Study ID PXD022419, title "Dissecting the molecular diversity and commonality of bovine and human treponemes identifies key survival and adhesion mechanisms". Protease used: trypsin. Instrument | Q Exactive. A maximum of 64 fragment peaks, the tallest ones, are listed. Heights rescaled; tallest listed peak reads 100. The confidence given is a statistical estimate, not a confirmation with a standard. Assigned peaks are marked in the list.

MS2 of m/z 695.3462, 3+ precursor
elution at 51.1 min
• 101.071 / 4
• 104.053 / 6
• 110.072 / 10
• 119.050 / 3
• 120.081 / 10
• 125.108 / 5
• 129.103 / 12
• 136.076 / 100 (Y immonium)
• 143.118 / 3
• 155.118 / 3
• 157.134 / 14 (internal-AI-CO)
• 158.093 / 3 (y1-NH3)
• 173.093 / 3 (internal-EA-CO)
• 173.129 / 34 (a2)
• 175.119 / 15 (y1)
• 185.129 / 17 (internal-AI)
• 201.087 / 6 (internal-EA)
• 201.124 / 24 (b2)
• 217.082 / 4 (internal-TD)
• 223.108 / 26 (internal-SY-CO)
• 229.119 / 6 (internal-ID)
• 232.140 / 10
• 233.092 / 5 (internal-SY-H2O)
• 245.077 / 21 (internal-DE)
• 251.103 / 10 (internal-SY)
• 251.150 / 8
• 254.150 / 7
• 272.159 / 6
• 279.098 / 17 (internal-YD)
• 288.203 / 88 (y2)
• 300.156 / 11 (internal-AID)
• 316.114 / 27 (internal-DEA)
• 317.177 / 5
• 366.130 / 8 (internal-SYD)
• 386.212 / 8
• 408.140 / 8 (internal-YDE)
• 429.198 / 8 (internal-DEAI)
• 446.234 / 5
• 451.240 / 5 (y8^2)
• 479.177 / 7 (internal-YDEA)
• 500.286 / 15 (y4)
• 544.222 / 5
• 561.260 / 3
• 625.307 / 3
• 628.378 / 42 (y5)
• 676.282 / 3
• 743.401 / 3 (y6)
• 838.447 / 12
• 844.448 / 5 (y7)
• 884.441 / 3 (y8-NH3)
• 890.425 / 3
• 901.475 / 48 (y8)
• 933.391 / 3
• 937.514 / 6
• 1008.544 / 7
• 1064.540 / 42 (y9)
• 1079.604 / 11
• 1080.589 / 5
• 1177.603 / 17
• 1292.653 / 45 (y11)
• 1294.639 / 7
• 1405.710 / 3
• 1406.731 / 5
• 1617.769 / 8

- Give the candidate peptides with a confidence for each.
    LSYDEAIDLYGTDKPDLR 99%
Apparently also in the isolation window: LHAETDKGGVSEAQHGIAELGTIVQEQDDVDGR, charge 5, m/z 695.74; its peaks: y2 = 232.140, b2 = 251.150, y4 = 446.234, y5 = 561.260, y8 = 933.391, b16 = 1617.769